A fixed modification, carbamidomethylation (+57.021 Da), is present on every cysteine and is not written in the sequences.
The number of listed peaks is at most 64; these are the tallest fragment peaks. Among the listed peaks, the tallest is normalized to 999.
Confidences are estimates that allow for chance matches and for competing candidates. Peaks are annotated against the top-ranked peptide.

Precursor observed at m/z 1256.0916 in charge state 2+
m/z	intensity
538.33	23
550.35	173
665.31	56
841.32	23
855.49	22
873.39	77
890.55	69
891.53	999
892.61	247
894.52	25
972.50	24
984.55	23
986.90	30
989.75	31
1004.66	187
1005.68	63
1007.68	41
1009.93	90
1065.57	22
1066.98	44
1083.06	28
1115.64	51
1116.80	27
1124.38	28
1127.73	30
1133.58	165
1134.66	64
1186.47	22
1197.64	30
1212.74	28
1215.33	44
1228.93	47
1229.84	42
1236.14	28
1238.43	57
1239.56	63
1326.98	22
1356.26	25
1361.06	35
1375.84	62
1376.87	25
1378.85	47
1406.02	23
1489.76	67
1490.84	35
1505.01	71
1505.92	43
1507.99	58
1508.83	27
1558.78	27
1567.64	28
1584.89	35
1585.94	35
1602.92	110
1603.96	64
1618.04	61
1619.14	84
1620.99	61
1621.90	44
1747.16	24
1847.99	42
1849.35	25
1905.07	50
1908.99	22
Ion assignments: {"y4": 550.35, "y5 +D": 665.31, "y7 +PE": 891.53, "y8 +I": 1004.66, "y9 +E": 1133.58, "y11 +EI": 1375.84, "y12 +E": 1505.01, "y13 +I": 1618.04, "y14 +E": 1747.16, "y15 +T": 1847.99, "y16 +G": 1905.07, "y17^2 +L": 1009.93, "y19^2 +ND": 1124.38, "b8": 894.52, "b9 +I": 1007.68, "b12 +EEI": 1378.85, "b13 +E": 1507.99, "b14 +I": 1620.99, "b9-H2O": 989.75, "b13-H2O": 1489.76, "b14-H2O": 1602.92, "y7+i": 892.61, "y8+i": 1005.68, "y9+i": 1134.66, "y11+i": 1376.87, "y12+i": 1505.92, "b13+i": 1508.83, "b14+i": 1621.90}
Peptide call: YTNDLGTEIEEIEIPEDHLDR[+10.0083]
Confidence: 99%
Monoisotopic mass: 2510.1688 Da; Protein's organism: Staphylococcus aureus; Observed mass: 2510.169 Da; Residues whose order the peaks leave open: Y1-T2, N3-D4, E11-I12, P15-E16, H18-R21

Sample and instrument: The sample under study is from Staphylococcus aureus subsp. aureus str. Newman. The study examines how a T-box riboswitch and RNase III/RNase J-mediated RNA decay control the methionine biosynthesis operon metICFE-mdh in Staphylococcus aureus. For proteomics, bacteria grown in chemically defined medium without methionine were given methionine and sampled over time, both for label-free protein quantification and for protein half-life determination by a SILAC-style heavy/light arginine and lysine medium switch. Conditions of this sample: strain: Newman; material: cells; medium: chemically defined medium without methionine; treatment: methionine addition after methionine deprivation; dose: 10 mM methionine. Digestion protease: trypsin. The fragment scans are low resolution (about ±0.5 m/z).